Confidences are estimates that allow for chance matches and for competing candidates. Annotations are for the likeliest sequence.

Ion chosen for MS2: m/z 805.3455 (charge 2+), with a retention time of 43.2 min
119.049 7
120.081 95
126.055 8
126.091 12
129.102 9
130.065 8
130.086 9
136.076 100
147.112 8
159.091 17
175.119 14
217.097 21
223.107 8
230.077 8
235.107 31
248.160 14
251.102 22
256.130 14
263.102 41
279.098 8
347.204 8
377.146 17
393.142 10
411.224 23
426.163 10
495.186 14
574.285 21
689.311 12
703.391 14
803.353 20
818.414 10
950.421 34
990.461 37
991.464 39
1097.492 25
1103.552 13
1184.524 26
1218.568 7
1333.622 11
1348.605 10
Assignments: 120.081 imm(F) | 129.102 y1-18 | 130.086 y1-17 | 136.076 imm(Y) | 147.112 y1 | 223.107 internal YS-28 | 230.077 internal ND | 235.107 a2 | 248.160 y2 | 251.102 internal YS | 263.102 b2 | 279.098 internal DY | 377.146 internal FND | 393.142 internal NDY | 411.224 y3 | 426.163 b3 | 495.186 b4-18 | 574.285 y4 | 689.311 y5 | 803.353 y6 | 950.421 y7 | 1097.492 y8 | 1184.524 y9
Likeliest peptide: FDYSFFNDYYTK
Probability: 99%
Could also be: none found
Modified residues: none; Elemental formula: C79H96N14O23; Calculated mass: 1608.6773 Da; Mass error: -0.5 ppm; Explained intensity: 69%; Cleavages seen: 10 of 11; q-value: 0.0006; Protein match: Larval serum protein 1 alpha chain (Lsp1alpha, P11995); Protein positions: 801-812; Protein's organism: Drosophila melanogaster; Peptide ends: one end was not made by the enzyme

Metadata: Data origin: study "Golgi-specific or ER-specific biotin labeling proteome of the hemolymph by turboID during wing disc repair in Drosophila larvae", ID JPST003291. This one is from Drosophila melanogaster. Sample details: material: larval hemolymph; genotype: fat body Mgat2-V5-TurboID (Golgi-targeted); treatment: wing disc ablation. The peptides come from proteins digested with trypsin. MS instrument: Q Exactive | fragmentation: HCD.